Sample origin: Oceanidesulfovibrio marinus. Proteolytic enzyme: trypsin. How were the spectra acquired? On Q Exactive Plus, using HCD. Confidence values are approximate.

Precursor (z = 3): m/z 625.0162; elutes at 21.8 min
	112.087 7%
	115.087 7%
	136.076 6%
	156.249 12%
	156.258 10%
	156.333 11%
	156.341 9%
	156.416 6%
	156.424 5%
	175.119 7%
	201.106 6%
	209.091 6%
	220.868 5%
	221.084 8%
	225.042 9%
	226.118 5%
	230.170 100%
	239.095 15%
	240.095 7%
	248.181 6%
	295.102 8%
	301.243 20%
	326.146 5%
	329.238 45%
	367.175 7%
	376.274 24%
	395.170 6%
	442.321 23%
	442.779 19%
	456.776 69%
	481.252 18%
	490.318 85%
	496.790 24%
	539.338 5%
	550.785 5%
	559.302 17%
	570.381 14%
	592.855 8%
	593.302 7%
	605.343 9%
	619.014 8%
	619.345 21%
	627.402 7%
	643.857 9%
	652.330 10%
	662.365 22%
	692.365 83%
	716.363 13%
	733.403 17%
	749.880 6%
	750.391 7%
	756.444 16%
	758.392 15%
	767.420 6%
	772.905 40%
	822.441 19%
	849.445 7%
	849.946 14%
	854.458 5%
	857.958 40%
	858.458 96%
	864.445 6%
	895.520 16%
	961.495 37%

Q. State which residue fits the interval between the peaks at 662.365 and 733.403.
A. The distance between the peaks is 71.038, which fits the residue mass of alanine (A), 71.037.

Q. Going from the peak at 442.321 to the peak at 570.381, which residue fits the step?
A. The separation is 128.060, consistent with glutamine (Q) at residue mass 128.059.

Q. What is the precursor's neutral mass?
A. Computed: 1872.027 Da. Method: (m/z − 1.00728) × 3.

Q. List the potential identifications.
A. {"[TMT6plex]-VLQGERPMAGDNK[TMT6plex]": "high"}

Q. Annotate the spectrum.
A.
112.087,imm(R-NH3)
230.170,tag ion
301.243,a1
329.238,b1
376.274,y1
442.321,b2
456.776,b6++
481.252,y7++
490.318,y2
496.790,b7-NH3++
550.785,y8-NH3++
559.302,y8++
570.381,b3
605.343,y3
619.014,parent-H2O+++
619.345,parent-NH3+++
627.402,b4
652.330,y10++
662.365,y4
692.365,b11++
716.363,y11++
733.403,y5
756.444,b5
772.905,y12++
864.445,y6
895.520,b6-NH3
961.495,y7

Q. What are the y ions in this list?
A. y1, y2, y3, y4, y5, y6, y7, y8, y10, y11 and y12.

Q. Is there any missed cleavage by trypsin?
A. Zero missed sites.

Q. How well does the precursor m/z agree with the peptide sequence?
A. Calculation gives m/z 625.0170, hence an error of -1.4 ppm.